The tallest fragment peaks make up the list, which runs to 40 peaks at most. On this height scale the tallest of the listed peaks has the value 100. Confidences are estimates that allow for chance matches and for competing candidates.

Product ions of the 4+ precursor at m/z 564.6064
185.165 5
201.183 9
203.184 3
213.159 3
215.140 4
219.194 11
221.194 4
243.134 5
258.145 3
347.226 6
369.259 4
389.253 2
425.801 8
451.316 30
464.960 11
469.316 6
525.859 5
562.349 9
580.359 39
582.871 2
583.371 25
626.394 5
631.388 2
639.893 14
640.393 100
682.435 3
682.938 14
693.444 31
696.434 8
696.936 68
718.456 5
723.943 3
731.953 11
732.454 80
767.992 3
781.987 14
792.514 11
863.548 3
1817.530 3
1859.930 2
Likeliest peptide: [iTRAQ8plex]-K[iTRAQ8plex]LSLDNLAVLEK[iTRAQ8plex]
Reliability: very strong, 99%
Could also be: -
Calculated monoisotopic mass: 2254.4028 Da | Precursor mass error: -2.8 ppm
Explained peaks: 185.165 internal-VL-CO, 213.159 internal-VL, 215.140 internal-LE-CO, 243.134 internal-LE, 347.226 y3(2+), 369.259 b1(2+), 425.801 b2(2+), 451.316 y1, 469.316 b3(2+), 525.859 b4(2+), 562.349 y2-H2O, 580.359 y2, 583.371 b5(2+), 631.388 b6-H2O(2+), 640.393 b6(2+), 693.444 y3, 696.936 b7(2+), 723.943 b8-NH3(2+), 732.454 b8(2+), 781.987 b9(2+), 792.514 y4, 863.548 y5

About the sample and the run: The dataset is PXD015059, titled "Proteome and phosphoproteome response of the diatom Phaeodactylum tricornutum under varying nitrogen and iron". Organism: Phaeodactylum tricornutum. Experimental condition: material: cells; fraction: fraction 1. The instrument in this experiment was LTQ Orbitrap Velos.